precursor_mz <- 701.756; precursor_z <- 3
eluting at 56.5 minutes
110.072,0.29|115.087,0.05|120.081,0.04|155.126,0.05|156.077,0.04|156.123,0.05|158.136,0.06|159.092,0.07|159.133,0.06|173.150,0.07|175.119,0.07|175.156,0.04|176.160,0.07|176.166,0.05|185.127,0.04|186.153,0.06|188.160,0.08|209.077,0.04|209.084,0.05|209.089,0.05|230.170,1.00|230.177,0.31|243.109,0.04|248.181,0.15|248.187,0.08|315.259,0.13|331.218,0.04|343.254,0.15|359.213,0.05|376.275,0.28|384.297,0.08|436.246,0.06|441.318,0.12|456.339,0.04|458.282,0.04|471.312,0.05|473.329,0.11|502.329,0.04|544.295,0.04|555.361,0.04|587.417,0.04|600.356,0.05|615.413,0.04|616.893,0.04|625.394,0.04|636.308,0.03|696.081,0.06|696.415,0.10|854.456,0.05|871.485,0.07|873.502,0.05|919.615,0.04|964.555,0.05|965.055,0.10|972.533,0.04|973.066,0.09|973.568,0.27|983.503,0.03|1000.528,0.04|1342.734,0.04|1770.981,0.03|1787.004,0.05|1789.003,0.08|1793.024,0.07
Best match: (tmt)-IQERDELAWK(tmt)K(tmt)
Confidence in the match: 0.99
PTMs: a TMT 6/10/11-plex tag on the N-terminus, a TMT 6/10/11-plex tag on K10 and a TMT 6/10/11-plex tag on K11
Formula: C87[13C]12H162N21[15N]3O25
Explained intensity: 40%
Cleavages seen: 7 of 10
From protein: Alpha-2-macroglobulin receptor-associated protein (LRPAP1, P30533)
Species: Homo sapiens
Observed mass: 2102.246 Da
Order not fixed by the main ion series: R4-D5, L7-A8, W9-K10
Peaks accounted for:
110.072,0.29 (none)|115.087,0.05 (none)|120.081,0.04 (none)|155.126,0.05 (none)|156.077,0.04 (none)|156.123,0.05 (none)|158.136,0.06 (none)|159.092,0.07 (imm W)|159.133,0.06 (none)|173.150,0.07 (none)|175.119,0.07 (none)|175.156,0.04 (none)|176.160,0.07 (none)|176.166,0.05 (none)|185.127,0.04 (none)|186.153,0.06 (none)|188.160,0.08 (none)|209.077,0.04 (none)|209.084,0.05 (none)|209.089,0.05 (none)|230.170,1.00 (tag ion)|230.177,0.31 (none)|243.109,0.04 (none)|248.181,0.15 (none)|248.187,0.08 (none)|315.259,0.13 (a(1)+)|331.218,0.04 (none)|343.254,0.15 (b(1)+)|359.213,0.05 (none)|376.275,0.28 (y(1)+)|384.297,0.08 (none)|436.246,0.06 (b(5)++)|441.318,0.12 (none)|456.339,0.04 (none)|458.282,0.04 (none)|471.312,0.05 (b(2)+)|473.329,0.11 (none)|502.329,0.04 (none)|544.295,0.04 (none)|555.361,0.04 (none)|587.417,0.04 (none)|600.356,0.05 (b(3)+)|615.413,0.04 (none)|616.893,0.04 (y(6)++)|625.394,0.04 (none)|636.308,0.03 (none)|696.081,0.06 (precursor-NH3+++)|696.415,0.10 (precursor-NH3+++ iso1)|854.456,0.05 (b(5)-NH3+)|871.485,0.07 (b(5)+)|873.502,0.05 (none)|919.615,0.04 (y(3)+)|964.555,0.05 (none)|965.055,0.10 (none)|972.533,0.04 (a(6)+)|973.066,0.09 (none)|973.568,0.27 (none)|983.503,0.03 (b(6)-NH3+)|1000.528,0.04 (b(6)+)|1342.734,0.04 (none)|1770.981,0.03 (none)|1787.004,0.05 (none)|1789.003,0.08 (none)|1793.024,0.07 (none)

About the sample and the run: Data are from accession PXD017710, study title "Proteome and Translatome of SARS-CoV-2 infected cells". Sample species: Homo sapiens. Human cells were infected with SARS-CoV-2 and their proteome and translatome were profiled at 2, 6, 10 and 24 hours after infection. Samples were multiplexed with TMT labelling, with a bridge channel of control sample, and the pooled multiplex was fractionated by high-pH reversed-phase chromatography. The digestion used trypsin. Instrument: Q Exactive HF (fragmentation by HCD).